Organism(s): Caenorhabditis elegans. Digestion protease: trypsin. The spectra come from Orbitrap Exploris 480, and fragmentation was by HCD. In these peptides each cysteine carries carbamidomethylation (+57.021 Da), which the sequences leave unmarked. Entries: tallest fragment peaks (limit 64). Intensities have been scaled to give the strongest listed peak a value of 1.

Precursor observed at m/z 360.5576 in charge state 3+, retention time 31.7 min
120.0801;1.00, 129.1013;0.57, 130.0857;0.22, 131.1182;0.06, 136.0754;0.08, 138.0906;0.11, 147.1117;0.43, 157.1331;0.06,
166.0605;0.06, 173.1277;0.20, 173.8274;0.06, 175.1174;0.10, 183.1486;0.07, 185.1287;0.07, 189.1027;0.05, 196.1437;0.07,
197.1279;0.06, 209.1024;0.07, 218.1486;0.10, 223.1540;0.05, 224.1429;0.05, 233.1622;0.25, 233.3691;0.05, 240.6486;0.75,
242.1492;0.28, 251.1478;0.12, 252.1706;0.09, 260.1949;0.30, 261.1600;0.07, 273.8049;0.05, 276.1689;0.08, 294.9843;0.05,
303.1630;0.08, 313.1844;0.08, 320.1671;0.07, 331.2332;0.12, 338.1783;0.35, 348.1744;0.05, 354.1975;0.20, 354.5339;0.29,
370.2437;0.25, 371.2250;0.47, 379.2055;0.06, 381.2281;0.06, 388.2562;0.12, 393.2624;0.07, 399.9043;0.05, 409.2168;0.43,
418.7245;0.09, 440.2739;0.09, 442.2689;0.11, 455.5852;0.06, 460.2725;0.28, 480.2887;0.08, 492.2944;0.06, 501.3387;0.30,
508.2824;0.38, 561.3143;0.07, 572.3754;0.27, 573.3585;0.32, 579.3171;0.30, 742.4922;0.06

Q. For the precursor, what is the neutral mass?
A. 1078.651 Da = 3 × (m/z − 1.00728).

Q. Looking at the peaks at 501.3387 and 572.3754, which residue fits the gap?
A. A residue mass of 71.0371, that of alanine (A), matches the observed gap of 71.0367.

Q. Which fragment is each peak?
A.
- y1-H2O, 129.1013
- y1-NH3, 130.0857
- y1, 147.1117
- a2, 173.1277
- int. AVA, 242.1492
- y2, 260.1949
- int. ALQ, 313.1844
- b3-H2O, 320.1671
- b3, 338.1783
- y3-H2O, 370.2437
- y3-NH3, 371.2250
- int. HAVA, 379.2055
- y3, 388.2562
- b4, 409.2168
- y8²⁺, 440.2739
- a5, 480.2887
- y4, 501.3387
- b5, 508.2824
- b6-H2O, 561.3143
- y5, 572.3754
- b6, 579.3171
- y7, 742.4922

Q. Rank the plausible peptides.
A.
* SLHAVALQLK | 99%

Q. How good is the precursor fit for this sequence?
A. By calculation the m/z is 360.5572, which means an error of +1.0 ppm.

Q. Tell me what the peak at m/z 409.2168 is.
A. m/z 409.2168 represents b4, namely the first 4 residues (SLHA), charge 1+.